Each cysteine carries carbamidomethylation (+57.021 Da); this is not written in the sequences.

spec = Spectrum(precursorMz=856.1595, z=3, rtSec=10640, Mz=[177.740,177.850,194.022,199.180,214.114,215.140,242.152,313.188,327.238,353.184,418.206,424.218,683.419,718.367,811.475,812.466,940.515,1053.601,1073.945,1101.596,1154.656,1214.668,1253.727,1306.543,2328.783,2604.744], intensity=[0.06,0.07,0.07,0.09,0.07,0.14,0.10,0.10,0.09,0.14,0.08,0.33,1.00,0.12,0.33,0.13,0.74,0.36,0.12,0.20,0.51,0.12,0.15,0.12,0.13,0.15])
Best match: ELQALYALQALVVTLEQPANLLR
Confidence: 0.90
PTMs: none | Explained intensity: 77% | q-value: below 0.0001 | From protein: Eukaryotic translation initiation factor 4 gamma 1 (Eif4g1, Q6NZJ6) | Position in protein: 1521-1543 | Taxon: Mus musculus | Precursor neutral mass: 2565.457 Da | Stretches of unproven order: E1-Y6, A7-A10, P18-R23
Matched peaks: y6 (683.419); y7 +Q (811.475); y8 +E (940.515); y9 +L (1053.601); y10 +T (1154.656); y11 +V (1253.727); b6 (718.367); b10 (1101.596); b11 +L (1214.668); b3-H2O (353.184); b4-H2O (424.218); a2 (215.140); int LQA (313.188)

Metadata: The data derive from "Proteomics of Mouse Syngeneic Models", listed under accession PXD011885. The sample derives from Mus musculus. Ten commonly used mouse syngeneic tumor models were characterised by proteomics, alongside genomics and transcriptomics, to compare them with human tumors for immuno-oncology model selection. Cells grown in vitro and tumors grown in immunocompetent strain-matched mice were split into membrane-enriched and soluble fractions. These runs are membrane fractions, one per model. Experimental condition: strain: MC38; tumor type: colorectal cancer; extract: membrane-enriched fraction. For digestion, trypsin was used. Instrument: Q Exactive, HCD.